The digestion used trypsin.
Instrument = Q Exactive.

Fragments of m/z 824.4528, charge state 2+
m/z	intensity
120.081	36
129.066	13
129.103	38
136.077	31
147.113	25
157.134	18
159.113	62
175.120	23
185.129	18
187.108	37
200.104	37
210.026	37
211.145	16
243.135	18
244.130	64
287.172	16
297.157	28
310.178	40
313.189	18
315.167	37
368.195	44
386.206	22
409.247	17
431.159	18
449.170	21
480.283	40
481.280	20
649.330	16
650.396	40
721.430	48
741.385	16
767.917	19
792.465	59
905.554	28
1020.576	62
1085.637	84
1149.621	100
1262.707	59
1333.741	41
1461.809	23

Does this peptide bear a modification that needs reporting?
No, nothing to report.

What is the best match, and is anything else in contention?
SVGAALEDLAAGIAVYK
Reliability: 0.99

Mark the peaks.
- 129.066: int GA
- 129.103: y(1)-H2O
- 136.077: Y immonium
- 147.113: y(1)
- 157.134: int AL-CO
- 159.113: a(2)
- 185.129: int AL
- 187.108: b(2)
- 200.104: int GAA
- 243.135: int LE
- 244.130: b(3)
- 287.172: a(4)
- 297.157: b(4)-H2O
- 310.178: y(2)
- 313.189: int GAAL
- 315.167: b(4)
- 368.195: b(5)-H2O
- 386.206: b(5)
- 409.247: y(3)
- 480.283: y(4)
- 481.280: b(6)-H2O
- 650.396: y(6)
- 721.430: y(7)
- 792.465: y(8)
- 905.554: y(9)
- 1020.576: y(10)
- 1149.621: y(11)
- 1262.707: y(12)
- 1333.741: y(13)
- 1461.809: y(15)